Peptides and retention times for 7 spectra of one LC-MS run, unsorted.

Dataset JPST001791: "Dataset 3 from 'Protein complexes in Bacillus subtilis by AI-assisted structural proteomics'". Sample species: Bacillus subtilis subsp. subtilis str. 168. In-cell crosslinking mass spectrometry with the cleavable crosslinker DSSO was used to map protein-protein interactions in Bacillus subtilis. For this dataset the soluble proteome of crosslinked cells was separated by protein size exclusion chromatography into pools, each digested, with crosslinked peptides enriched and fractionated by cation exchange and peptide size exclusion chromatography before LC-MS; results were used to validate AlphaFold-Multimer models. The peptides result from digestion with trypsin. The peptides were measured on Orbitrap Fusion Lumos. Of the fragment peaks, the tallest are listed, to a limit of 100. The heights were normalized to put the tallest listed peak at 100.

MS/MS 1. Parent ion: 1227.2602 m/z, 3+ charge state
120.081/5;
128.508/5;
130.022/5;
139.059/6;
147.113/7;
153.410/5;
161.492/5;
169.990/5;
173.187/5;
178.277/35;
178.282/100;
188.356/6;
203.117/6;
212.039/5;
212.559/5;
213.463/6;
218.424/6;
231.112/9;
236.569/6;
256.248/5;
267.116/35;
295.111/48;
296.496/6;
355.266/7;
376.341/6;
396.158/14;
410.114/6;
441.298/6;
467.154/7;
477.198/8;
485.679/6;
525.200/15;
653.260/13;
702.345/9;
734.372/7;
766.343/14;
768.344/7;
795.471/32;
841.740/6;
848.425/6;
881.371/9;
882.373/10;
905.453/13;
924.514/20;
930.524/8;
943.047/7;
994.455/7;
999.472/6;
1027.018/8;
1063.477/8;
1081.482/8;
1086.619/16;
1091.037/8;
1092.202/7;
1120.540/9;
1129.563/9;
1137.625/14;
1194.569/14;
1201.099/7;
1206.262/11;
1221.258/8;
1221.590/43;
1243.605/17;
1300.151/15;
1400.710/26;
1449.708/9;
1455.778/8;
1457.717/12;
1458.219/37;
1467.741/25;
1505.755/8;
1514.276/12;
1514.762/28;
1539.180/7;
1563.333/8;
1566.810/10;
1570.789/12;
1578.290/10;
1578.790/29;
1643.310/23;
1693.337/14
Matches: {"M(ox)FTEQLDSIISFAEELNEVNTDNVEPTTHVLK": "99%"}
Matched peaks: [(147.113, "y1"), (795.471, "y7"), (924.514, "y8"), (1137.625, "y10"), (1467.741, "y13"), (734.372, "y13^2"), (1566.810, "y14"), (848.425, "y15^2"), (905.453, "y16^2"), (1091.037, "y19^2"), (1243.605, "y22^2"), (1300.151, "y23^2"), (1457.717, "y26^2"), (1578.290, "y28^2"), (1693.337, "y30^2"), (295.111, "b2"), (396.158, "b3"), (525.200, "b4"), (653.260, "b5"), (766.343, "b6"), (881.371, "b7"), (1081.482, "b9"), (1194.569, "b10"), (1505.755, "y27-17^2"), (231.112, "b2-64"), (702.345, "b6-64"), (1063.477, "b9-18"), (267.116, "a2"), (1221.258, "p-18^3"), (1221.590, "p-17^3"), (477.198, "FAEE internal"), (120.081, "imm. F"), (882.373, "b7+i"), (1458.219, "y26^2+i"), (1578.790, "y28^2+i")]
Recorded at 93.9 min

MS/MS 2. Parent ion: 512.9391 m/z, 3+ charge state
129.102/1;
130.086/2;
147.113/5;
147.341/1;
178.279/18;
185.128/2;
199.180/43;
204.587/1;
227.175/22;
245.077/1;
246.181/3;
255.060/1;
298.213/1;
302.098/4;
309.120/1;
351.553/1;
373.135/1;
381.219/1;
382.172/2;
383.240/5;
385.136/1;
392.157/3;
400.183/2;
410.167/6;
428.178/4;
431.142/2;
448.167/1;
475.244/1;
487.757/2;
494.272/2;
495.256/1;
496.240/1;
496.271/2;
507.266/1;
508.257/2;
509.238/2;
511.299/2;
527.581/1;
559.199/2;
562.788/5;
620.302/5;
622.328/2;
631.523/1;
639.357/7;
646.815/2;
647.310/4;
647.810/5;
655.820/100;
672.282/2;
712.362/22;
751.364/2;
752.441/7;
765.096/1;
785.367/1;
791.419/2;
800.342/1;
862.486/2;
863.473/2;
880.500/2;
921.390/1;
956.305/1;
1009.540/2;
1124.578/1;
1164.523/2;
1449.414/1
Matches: {"LLADDEQLQQHVK": "99%"}
Matched peaks: [(147.113, "y1"), (246.181, "y2"), (383.240, "y3"), (511.299, "y4"), (639.357, "y5"), (752.441, "y6"), (880.500, "y7"), (1009.540, "y8"), (1124.578, "y9"), (562.788, "y9^2"), (620.302, "y10^2"), (655.820, "y11^2"), (712.362, "y12^2"), (475.244, "y12^3"), (227.175, "b2"), (298.213, "b3"), (785.367, "b7"), (129.102, "y1-18"), (130.086, "y1-17"), (494.272, "y4-17"), (622.328, "y5-17"), (863.473, "y7-17"), (496.271, "y8-18^2"), (646.815, "y11-18^2"), (647.310, "y11-17^2"), (199.180, "a2"), (507.266, "p-17^3"), (185.128, "LA internal"), (245.077, "DE internal"), (302.098, "ADD internal"), (373.135, "DEQ internal"), (431.142, "ADDE internal"), (647.810, "y11-17^2+i")]
Recorded at 20.4 min

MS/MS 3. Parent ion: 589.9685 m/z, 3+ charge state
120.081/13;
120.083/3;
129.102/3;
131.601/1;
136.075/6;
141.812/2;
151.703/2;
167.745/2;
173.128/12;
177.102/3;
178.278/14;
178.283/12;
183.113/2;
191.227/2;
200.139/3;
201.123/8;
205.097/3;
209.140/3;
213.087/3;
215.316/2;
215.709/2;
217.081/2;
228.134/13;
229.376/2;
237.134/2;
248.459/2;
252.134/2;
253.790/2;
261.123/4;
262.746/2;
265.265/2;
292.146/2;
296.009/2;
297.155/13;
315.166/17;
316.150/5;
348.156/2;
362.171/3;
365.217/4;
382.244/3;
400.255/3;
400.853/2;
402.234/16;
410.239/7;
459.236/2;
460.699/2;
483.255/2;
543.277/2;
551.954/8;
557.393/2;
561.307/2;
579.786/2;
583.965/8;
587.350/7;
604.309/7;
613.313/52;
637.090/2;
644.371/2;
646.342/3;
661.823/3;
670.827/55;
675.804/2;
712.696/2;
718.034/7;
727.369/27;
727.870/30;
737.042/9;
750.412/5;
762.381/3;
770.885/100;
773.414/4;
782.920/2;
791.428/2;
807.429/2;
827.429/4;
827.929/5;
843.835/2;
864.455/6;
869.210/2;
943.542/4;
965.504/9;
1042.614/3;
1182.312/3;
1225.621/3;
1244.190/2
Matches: {"GGISIDPYTNYGKPGTK": "99%"}
Matched peaks: [(402.234, "y4"), (587.350, "y6"), (750.412, "y7"), (864.455, "y8"), (965.504, "y9"), (483.255, "y9^2"), (1225.621, "y11"), (613.313, "y11^2"), (670.827, "y12^2"), (727.369, "y13^2"), (770.885, "y14^2"), (827.429, "y15^2"), (551.954, "y15^3"), (228.134, "b3"), (315.166, "b4"), (543.277, "b6"), (129.102, "y1-18"), (604.309, "y11-18^2"), (661.823, "y12-18^2"), (297.155, "b4-18"), (410.239, "b5-18"), (200.139, "a3"), (583.965, "p-18^3"), (173.128, "IS-28 internal"), (183.113, "IS-18 internal"), (201.123, "IS internal"), (213.087, "DP internal"), (261.123, "PY internal"), (316.150, "SID internal"), (362.171, "PYT internal"), (136.075, "imm. Y"), (727.870, "y13^2+i"), (827.929, "y15^2+i")]
Recorded at 28.0 min

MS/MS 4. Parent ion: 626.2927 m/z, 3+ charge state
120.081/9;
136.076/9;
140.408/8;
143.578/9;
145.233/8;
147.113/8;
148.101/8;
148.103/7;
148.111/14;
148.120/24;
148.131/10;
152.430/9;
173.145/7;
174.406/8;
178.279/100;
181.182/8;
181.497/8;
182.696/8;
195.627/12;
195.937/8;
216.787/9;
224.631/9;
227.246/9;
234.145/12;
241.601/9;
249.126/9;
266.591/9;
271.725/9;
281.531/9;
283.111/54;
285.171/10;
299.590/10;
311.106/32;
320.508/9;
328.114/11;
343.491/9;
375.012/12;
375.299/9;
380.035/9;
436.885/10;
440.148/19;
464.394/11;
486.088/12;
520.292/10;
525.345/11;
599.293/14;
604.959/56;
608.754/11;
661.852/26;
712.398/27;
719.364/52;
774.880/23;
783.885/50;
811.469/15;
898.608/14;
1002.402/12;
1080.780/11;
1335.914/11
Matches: {"M(ox)YEDAPDDIVHDLLSK": "99%"}
Matched peaks: [(147.113, "y1"), (234.145, "y2"), (712.398, "y6"), (811.469, "y7"), (520.292, "y9^2"), (661.852, "y12^2"), (719.364, "y13^2"), (783.885, "y14^2"), (311.106, "b2"), (440.148, "b3"), (774.880, "y14-18^2"), (1002.402, "b9-64"), (283.111, "a2"), (604.959, "p-64^3"), (328.114, "PDD internal"), (136.076, "imm. Y")]
Recorded at 63.6 min

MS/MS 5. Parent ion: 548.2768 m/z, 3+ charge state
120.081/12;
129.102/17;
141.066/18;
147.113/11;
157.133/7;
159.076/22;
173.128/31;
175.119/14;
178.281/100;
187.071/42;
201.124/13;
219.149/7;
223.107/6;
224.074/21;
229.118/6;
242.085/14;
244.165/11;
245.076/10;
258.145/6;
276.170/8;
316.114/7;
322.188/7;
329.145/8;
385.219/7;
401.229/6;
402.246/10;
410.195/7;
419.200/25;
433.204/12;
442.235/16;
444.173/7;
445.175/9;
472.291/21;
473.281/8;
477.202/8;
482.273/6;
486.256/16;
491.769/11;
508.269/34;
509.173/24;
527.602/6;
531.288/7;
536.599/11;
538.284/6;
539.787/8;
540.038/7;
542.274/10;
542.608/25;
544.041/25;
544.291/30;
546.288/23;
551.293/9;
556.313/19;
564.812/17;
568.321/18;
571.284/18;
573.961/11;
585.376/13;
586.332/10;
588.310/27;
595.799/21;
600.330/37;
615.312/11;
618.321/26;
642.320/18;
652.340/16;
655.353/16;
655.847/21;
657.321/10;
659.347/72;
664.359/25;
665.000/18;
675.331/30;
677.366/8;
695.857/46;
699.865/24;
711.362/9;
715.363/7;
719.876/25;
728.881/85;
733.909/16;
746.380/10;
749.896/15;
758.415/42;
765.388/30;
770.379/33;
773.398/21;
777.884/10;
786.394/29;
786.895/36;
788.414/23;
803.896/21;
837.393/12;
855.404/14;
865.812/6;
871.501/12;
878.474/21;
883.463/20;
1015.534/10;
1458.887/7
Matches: {"ADEQAIHIFSENLR": "99%"}
Matched peaks: [(175.119, "y1"), (402.246, "y3"), (531.288, "y4"), (618.321, "y5"), (765.388, "y6"), (878.474, "y7"), (1015.534, "y8"), (508.269, "y8^2"), (564.812, "y9^2"), (600.330, "y10^2"), (664.359, "y11^2"), (728.881, "y12^2"), (486.256, "y12^3"), (786.394, "y13^2"), (187.071, "b2"), (316.114, "b3"), (444.173, "b4"), (385.219, "y3-17"), (655.353, "y11-18^2"), (655.847, "y11-17^2"), (719.876, "y12-18^2"), (777.884, "y13-17^2"), (159.076, "a2"), (542.274, "p-18^3"), (322.188, "AIH internal"), (329.145, "EQA internal"), (120.081, "imm. F"), (786.895, "y13^2+i")]
Recorded at 39.3 min

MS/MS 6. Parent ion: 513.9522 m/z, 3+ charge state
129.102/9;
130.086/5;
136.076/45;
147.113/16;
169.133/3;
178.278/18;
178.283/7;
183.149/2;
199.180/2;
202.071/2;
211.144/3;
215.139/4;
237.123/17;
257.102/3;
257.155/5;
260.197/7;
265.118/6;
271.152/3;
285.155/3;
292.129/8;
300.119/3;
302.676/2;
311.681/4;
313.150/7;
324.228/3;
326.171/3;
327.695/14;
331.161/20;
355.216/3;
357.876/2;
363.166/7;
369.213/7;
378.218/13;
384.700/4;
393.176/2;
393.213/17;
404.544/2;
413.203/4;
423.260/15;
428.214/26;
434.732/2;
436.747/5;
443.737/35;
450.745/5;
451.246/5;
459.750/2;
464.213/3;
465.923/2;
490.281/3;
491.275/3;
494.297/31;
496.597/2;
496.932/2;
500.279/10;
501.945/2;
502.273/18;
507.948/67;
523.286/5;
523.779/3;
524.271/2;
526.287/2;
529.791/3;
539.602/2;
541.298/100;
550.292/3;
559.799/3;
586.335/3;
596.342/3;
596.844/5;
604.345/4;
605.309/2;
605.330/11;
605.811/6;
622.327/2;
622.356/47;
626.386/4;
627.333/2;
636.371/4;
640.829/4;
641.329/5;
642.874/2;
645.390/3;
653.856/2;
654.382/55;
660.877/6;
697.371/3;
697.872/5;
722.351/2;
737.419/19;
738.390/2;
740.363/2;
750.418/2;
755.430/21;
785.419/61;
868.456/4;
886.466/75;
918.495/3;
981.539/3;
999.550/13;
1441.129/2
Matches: {"KSDPLLTYQAYLK": "99%"}
Matched peaks: [(147.113, "y1"), (260.197, "y2"), (423.260, "y3"), (494.297, "y4"), (622.356, "y5"), (311.681, "y5^2"), (785.419, "y6"), (393.213, "y6^2"), (886.466, "y7"), (443.737, "y7^2"), (999.550, "y8"), (500.279, "y8^2"), (331.161, "b3"), (428.214, "b4"), (541.298, "b5"), (271.152, "b5^2"), (654.382, "b6"), (327.695, "b6^2"), (755.430, "b7"), (378.218, "b7^2"), (918.495, "b8"), (459.750, "b8^2"), (523.779, "b9^2"), (640.829, "b11^2"), (697.371, "b12^2"), (129.102, "y1-18"), (130.086, "y1-17"), (605.330, "y5-17"), (384.700, "y6-17^2"), (868.456, "y7-18"), (434.732, "y7-18^2"), (981.539, "y8-18"), (491.275, "y8-18^2"), (596.342, "y10-18^2"), (653.856, "y11-18^2"), (313.150, "b3-18"), (523.286, "b5-18"), (524.271, "b5-17"), (636.371, "b6-18"), (737.419, "b7-18"), (369.213, "b7-18^2"), (450.745, "b8-18^2"), (550.292, "b10-18^2"), (626.386, "a6"), (507.948, "p-18^3"), (183.149, "PL-28 internal"), (211.144, "PL internal"), (215.139, "LT internal"), (237.123, "TY-28 internal"), (265.118, "TY internal"), (292.129, "YQ internal"), (300.119, "SDP internal"), (324.228, "PLL internal"), (326.171, "DPL internal"), (363.166, "YQA internal"), (393.176, "TYQ internal"), (413.203, "SDPL internal"), (464.213, "TYQA internal"), (136.076, "imm. Y"), (451.246, "b8-18^2+i"), (641.329, "b11^2+i")]
Recorded at 41.0 min

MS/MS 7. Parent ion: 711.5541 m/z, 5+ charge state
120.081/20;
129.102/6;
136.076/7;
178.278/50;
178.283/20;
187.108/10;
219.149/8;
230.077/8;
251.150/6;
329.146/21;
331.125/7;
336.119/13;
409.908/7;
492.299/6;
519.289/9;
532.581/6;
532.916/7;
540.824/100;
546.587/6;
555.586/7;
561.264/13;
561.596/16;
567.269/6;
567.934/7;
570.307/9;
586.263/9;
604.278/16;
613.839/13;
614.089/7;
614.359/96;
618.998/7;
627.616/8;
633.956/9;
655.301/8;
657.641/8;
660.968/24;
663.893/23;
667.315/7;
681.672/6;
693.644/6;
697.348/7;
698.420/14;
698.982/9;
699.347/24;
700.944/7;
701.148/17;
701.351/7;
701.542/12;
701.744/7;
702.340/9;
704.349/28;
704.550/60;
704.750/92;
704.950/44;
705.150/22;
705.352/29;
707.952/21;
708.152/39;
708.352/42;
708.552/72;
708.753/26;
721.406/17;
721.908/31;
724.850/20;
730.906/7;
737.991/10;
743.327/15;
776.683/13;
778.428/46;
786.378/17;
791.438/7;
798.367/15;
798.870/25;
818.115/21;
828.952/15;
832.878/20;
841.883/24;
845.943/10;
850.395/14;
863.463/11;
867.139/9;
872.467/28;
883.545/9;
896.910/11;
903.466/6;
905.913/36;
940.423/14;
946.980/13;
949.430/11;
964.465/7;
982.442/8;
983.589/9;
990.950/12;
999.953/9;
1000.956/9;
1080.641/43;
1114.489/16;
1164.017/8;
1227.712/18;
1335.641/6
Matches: {"GDYIHLSPNTHVNM(ox)SQSTNDVFPTAIHISTLK": "99%"}
Matched peaks: [(698.420, "y6"), (983.589, "y9"), (492.299, "y9^2"), (1080.641, "y10"), (540.824, "y10^2"), (1227.712, "y11"), (614.359, "y11^2"), (409.908, "y11^3"), (663.893, "y12^2"), (721.406, "y13^2"), (778.428, "y14^2"), (519.289, "y14^3"), (828.952, "y15^2"), (872.467, "y16^2"), (336.119, "b3"), (586.263, "b5"), (699.347, "b6"), (786.378, "b7"), (724.850, "b13^2"), (798.367, "b14^2"), (532.581, "b14^3"), (841.883, "b15^2"), (561.596, "b15^3"), (905.913, "b16^2"), (604.278, "b16^3"), (949.430, "b17^2"), (999.953, "b18^2"), (1114.489, "b20^2"), (743.327, "b20^3"), (1164.017, "b21^2"), (129.102, "y1-18"), (863.463, "y16-18^2"), (832.878, "b15-18^2"), (896.910, "b16-18^2"), (940.423, "b17-18^2"), (990.950, "b18-18^2"), (707.952, "p-18^5"), (708.152, "p-17^5"), (230.077, "ND internal"), (251.150, "IH internal"), (329.146, "NDV internal"), (331.125, "TND internal"), (120.081, "imm. F"), (136.076, "imm. Y"), (532.916, "b14^3+i"), (708.352, "p-17^5+i"), (708.552, "p-17^5+2i"), (708.753, "p-17^5+3i"), (798.870, "b14^2+i")]
Recorded at 47.5 min